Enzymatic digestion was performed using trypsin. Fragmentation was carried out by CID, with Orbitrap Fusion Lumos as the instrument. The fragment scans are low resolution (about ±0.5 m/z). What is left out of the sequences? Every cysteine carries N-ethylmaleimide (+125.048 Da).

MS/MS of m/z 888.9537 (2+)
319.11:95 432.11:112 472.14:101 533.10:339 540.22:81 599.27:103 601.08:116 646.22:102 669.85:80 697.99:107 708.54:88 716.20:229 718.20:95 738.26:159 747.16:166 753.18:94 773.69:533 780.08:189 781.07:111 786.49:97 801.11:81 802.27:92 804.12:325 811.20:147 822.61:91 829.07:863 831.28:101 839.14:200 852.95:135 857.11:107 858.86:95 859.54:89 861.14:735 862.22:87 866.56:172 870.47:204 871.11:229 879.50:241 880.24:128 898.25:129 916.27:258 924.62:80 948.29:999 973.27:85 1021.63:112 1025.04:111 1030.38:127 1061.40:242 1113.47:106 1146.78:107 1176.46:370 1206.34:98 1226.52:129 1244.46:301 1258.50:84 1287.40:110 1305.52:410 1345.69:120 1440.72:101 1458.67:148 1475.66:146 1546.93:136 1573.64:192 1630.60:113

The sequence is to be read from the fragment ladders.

Precursor at m/z 888.9537 and 2+, hence neutral mass 1775.893 Da.

Here is the y series, read from the C-terminus and starting from water plus a proton (19.018):
y(n) 319.11: +300.09 = a gap that could be H + Y, or N + W
y(n) 432.11: +113.00 = L/I
y(n) 533.10: +100.99 = T
y(n) 646.22: +113.12 = L/I
y(n) 747.16: +100.94 = T
y(n) 804.12: +56.96 = G
y(n) 861.14: +57.02 = G
y(n) 948.29: +87.15 = S
y(n) 1061.40: +113.11 = L/I
y(n) 1176.46: +115.06 = D
y(n) 1305.52: +129.06 = E
y(n) 1475.66: +170.14 = a gap that could be A + V, or G + L/I
Spacing between the final y ion and MH+: 301.24 = a gap that could be D + W

Series: b; read from: N-terminus; start: a proton (1.007):
b(n) 472.14: +471.13 = an unresolved gap
b(n) 601.08: +128.94 = E
b(n) 716.20: +115.12 = D
b(n) 829.07: +112.87 = L/I
b(n) 916.27: +87.20 = S
b(n) 973.27: +57.00 = G
b(n) 1030.38: +57.11 = G
b(n) 1244.46: +214.08 = a gap that could be D + V, or L/I + T
b(n) 1458.67: +214.21 = a gap that could be D + V, or L/I + T
b(n) 1573.64: +114.97 = D
b(n) 1630.60: +56.96 = G
MH+ less water exceeds the last b ion by 128.29, corresponding to K/Q

Together the steps give [gap 301.24][gap 170.14]EDLSGGTLTLDG(K/Q), with each open stretch written as its mass. Any L could be I.

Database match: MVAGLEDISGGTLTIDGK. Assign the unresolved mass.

- MVA: calculated 301.146, observed 301.24
- GL: calculated 170.106, observed 170.14
Peptide mass: 1775.898 Da (calculated).

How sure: very high, 99%
Peak annotations:
319.11: y3
432.11: y4
533.10: y5
646.22: y6
747.16: y7
804.12: y8
861.14: y9
948.29: y10
1061.40: y11
1176.46: y12
1305.52: y13
1475.66: y15
738.26: y15(2+)
773.69: y16(2+)
472.14: b5
601.08: b6
716.20: b7
829.07: b8
916.27: b9
973.27: b10
1030.38: b11
1244.46: b13
1458.67: b15
1573.64: b16
1630.60: b17
811.20: b8-H2O
898.25: b9-H2O
1226.52: b13-H2O
862.22: y9 M+1